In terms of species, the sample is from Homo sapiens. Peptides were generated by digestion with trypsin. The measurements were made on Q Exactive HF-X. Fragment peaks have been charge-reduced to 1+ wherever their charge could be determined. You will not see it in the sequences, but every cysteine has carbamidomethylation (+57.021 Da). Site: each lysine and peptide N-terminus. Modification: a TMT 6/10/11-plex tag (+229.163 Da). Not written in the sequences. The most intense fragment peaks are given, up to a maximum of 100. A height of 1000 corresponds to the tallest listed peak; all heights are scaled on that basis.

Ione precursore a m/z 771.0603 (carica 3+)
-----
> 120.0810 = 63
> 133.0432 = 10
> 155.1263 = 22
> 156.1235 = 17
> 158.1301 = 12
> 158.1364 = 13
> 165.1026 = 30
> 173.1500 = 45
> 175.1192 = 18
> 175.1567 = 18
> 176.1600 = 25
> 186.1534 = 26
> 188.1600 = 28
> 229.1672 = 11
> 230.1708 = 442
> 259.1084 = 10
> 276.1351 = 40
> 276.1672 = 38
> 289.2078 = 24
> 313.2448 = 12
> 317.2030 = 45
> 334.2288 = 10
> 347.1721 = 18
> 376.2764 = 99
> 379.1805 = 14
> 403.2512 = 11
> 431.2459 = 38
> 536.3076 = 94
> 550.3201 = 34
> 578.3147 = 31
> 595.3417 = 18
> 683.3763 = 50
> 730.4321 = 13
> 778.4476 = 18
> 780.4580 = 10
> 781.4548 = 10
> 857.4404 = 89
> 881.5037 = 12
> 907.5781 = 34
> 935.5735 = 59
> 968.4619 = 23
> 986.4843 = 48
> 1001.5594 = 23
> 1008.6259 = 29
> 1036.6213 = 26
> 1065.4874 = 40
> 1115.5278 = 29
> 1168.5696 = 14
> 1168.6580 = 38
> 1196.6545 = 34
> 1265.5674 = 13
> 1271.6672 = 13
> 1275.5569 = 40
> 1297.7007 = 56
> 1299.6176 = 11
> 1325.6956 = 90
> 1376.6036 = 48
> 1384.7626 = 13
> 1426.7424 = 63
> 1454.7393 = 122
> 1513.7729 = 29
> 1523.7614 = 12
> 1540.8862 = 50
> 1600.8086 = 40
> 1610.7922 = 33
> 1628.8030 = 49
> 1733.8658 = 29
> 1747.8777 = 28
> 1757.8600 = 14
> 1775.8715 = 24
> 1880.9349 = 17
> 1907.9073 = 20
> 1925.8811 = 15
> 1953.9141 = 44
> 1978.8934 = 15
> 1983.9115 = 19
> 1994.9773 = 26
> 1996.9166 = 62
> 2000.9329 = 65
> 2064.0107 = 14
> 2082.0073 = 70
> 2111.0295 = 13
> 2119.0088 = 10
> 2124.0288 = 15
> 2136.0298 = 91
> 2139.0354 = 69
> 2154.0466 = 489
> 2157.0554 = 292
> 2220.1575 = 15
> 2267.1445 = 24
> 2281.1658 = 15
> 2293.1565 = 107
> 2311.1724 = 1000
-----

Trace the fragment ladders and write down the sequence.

The precursor m/z of 771.0603 at charge 3+ translates to a neutral mass of 2310.159 Da.

The y-ion series, read from the C-terminus, with a start of 19.018 (water plus a proton):
y1 376.2764: +357.2586 = K(+229.16)
y2 536.3076: +160.0312 = C(+57.02)
y3 683.3763: +147.0687 = F
y5 857.4404: +174.0641 = a mass that would fit S + S
y6 986.4843: +129.0439 = E
y7 1115.5278: +129.0435 = E
y8 1275.5569: +160.0291 = C(+57.02)
y9 1376.6036: +101.0467 = T
y10 1733.8658: +357.2622 = K(+229.16)
y11 1880.9349: +147.0691 = F
y12 1994.9773: +114.0424 = N
From the final y ion to the whole peptide (MH+): 316.19 = S with the terminal +229.16

The b series is read from the N-terminus and starts from a proton (1.007):
b1 317.2030: +316.1957 = S with the terminal +229.16
b2 431.2459: +114.0429 = N
b3 578.3147: +147.0688 = F
b4 935.5735: +357.2588 = K(+229.16)
b5 1036.6213: +101.0478 = T
b6 1196.6545: +160.0332 = C(+57.02)
b7 1325.6956: +129.0411 = E
b8 1454.7393: +129.0437 = E
b10 1628.8030: +174.0637 = a mass that would fit S + S
b11 1775.8715: +147.0685 = F
Delta mass, final b ion to full peptide (MH+ minus water): 517.28 = a gap consistent with C(+57.02) + K(+229.16)

Sequence with mass gaps: SNFKTCEE<gap 174.0637>FCK.

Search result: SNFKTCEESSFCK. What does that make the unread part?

Gap 174.0637 -> SS (174.064)
The peptide's calculated mass is 2310.159 Da.

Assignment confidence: very high
Labelled peaks: y(1) 376.2764 | y(2) 536.3076 | y(3) 683.3763 | y(5) 857.4404 | y(6) 986.4843 | y(7) 1115.5278 | y(8) 1275.5569 | y(9) 1376.6036 | y(10) 1733.8658 | y(11) 1880.9349 | y(12) 1994.9773 | b(1) 317.2030 | b(2) 431.2459 | b(3) 578.3147 | b(4) 935.5735 | b(5) 1036.6213 | b(6) 1196.6545 | b(7) 1325.6956 | b(8) 1454.7393 | b(10) 1628.8030 | b(11) 1775.8715 | b(12)(2+) 968.4619 | b(9)-H2O 1523.7614 | b(10)-H2O 1610.7922 | b(11)-H2O 1757.8600 | a(1) 289.2078 | a(2) 403.2512 | a(3) 550.3201 | a(4) 907.5781 | a(5) 1008.6259 | a(6) 1168.6580 | a(7) 1297.7007 | a(8) 1426.7424 | a(10) 1600.8086 | a(11) 1747.8777 | precursor 2311.1724 | imm F 120.0810 | imm C(cam) 133.0432 | cleaved tag 230.1708